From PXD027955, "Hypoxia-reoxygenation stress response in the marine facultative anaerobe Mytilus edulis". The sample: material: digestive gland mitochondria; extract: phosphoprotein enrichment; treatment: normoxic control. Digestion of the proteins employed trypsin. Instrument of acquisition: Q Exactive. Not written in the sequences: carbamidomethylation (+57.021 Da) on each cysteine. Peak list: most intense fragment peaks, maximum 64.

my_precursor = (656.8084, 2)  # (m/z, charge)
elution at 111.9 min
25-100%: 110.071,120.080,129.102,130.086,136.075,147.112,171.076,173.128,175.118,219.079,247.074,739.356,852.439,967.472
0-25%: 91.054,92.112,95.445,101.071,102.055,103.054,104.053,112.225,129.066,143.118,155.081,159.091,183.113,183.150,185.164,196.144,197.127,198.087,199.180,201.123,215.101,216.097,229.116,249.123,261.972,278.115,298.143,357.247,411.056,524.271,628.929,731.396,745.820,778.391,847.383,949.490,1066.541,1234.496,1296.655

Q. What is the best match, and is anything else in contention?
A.
  DMVDLSQFTEK - 99%

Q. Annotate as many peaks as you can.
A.
147.112 y1
524.271 y4
739.356 y6
852.439 y7
967.472 y8
1066.541 y9
247.074 b2
129.102 y1-H2O
130.086 y1-NH3
219.079 a2
173.128 internal-LS-CO
183.113 internal-LS-H2O
198.087 internal-SQ-H2O
201.123 internal-LS
215.101 internal-VD
216.097 internal-SQ
229.116 internal-DL
249.123 internal-FT
101.071 imm Q
102.055 imm E
104.053 imm M
120.080 imm F